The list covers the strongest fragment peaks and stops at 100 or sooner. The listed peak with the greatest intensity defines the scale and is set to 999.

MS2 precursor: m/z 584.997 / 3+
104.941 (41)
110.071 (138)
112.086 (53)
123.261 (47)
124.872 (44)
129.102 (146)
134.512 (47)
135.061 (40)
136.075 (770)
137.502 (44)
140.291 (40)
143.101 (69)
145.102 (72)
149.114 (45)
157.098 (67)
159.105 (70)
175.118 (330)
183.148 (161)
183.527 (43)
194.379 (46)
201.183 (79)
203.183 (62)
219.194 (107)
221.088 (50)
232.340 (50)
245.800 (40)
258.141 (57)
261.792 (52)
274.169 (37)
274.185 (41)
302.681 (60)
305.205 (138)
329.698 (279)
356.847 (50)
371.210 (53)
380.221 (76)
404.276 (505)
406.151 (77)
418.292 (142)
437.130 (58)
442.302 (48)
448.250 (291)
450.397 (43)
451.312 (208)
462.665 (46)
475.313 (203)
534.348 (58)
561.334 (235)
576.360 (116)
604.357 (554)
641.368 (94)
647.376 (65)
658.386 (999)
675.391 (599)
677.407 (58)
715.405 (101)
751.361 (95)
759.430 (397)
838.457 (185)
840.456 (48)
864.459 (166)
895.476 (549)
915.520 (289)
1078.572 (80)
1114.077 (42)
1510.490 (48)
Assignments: 175.118 is y1 +R | 274.185 is y2 +V | 448.250 is y4 +SS | 561.334 is y5 +I | 658.386 is y6 +P | 329.698 is y6²⁺ | 759.430 is y7 +T | 380.221 is y7²⁺ | 915.520 is y9 +GV | 1078.572 is y10 +Y | 404.276 is b1 +(+304.21)-V | 475.313 is b2 +A | 604.357 is b3 +Q(+0.98) | 675.391 is b4 +A | 838.457 is b5 +Y | 895.476 is b6 +G | 641.368 is y6-NH3 | 371.210 is y7-H2O²⁺ | 576.360 is a3 | 129.102 is int(GV-CO) | 157.098 is int(GV) | 258.141 is int(GVT) | 112.086 is imm R-NH3 | 136.075 is imm Y
Top hit: (+304.21)-VAQ(+0.98)AYGVTPISSVR
Est. probability: 99%
Intensity explained: 70%; Backbone bonds with an ion: 12 of 13; Precursor neutral mass: 1751.969 Da; Stretches of unproven order: none

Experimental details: In terms of species, the sample is from Phaeodactylum tricornutum. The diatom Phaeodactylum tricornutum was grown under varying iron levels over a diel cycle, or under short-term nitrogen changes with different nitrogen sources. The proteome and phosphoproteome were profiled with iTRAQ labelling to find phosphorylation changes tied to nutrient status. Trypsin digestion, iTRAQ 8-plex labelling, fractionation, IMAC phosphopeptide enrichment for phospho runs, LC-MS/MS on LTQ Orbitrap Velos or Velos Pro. Recorded for this sample: material: cells. The peptides come from proteins digested with trypsin. For these measurements the instrument was LTQ Orbitrap Velos.